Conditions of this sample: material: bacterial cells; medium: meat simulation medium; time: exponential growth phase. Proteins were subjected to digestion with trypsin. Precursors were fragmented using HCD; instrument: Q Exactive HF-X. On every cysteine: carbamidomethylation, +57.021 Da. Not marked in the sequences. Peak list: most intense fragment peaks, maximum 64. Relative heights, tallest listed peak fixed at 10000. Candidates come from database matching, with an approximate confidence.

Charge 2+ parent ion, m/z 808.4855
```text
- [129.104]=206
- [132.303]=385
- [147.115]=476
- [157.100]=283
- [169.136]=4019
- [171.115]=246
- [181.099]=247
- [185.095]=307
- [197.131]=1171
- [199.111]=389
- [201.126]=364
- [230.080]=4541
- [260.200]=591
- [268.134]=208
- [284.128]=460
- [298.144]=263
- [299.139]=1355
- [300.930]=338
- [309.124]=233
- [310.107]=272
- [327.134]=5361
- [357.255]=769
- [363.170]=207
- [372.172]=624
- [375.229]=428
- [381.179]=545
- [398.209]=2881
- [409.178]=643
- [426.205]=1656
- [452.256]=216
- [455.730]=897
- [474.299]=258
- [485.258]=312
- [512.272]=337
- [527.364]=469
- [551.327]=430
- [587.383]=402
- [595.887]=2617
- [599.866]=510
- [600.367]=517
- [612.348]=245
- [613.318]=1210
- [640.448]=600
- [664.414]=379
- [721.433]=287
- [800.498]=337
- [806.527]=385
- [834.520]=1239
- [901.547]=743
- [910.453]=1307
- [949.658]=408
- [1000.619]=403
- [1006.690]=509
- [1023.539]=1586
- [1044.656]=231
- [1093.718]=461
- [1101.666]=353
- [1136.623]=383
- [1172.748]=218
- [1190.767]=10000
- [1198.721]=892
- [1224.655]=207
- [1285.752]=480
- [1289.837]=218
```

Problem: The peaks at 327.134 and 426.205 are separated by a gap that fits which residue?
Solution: The residue matching the gap of 99.071 is valine (V), residue mass 99.068.

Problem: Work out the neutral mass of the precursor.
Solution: The expression (m/z − 1.00728) × 2 evaluates to 1614.956 Da.

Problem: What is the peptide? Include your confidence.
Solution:
- DNPVPSGPLVLGLPIK | 99%

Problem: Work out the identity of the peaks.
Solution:
mz,ion
147.12,y1 +K
260.20,y2 +I
357.26,y3 +P
527.36,y5 +GL
640.45,y6 +L
949.66,y9 +PLV
1006.69,y10 +G
1093.72,y11 +S
1190.77,y12 +P
595.89,y12++
1289.84,y13 +V
230.08,b2 +DN
327.13,b3 +P
426.21,b4 +V
129.10,y1-H2O
1172.75,y12-H2O
309.12,b3-H2O
310.11,b3-NH3
409.18,b4-NH3
299.14,a3
398.21,a4
157.10,internal PS-CO
169.14,internal PV-CO
171.12,internal LG
185.10,internal PS
197.13,internal PV
452.26,internal PSGPL
551.33,internal PSGPLV

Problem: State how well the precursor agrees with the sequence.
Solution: Taking 808.4745 as the calculated m/z, the error equals +13.6 ppm.

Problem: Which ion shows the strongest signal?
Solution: Identity of m/z 1190.767: y12 - the last 12 residues (PSGPLVLGLPIK), charge 1+.

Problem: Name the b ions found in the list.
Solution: b2, b3 and b4.

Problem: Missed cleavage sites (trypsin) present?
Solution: No, none.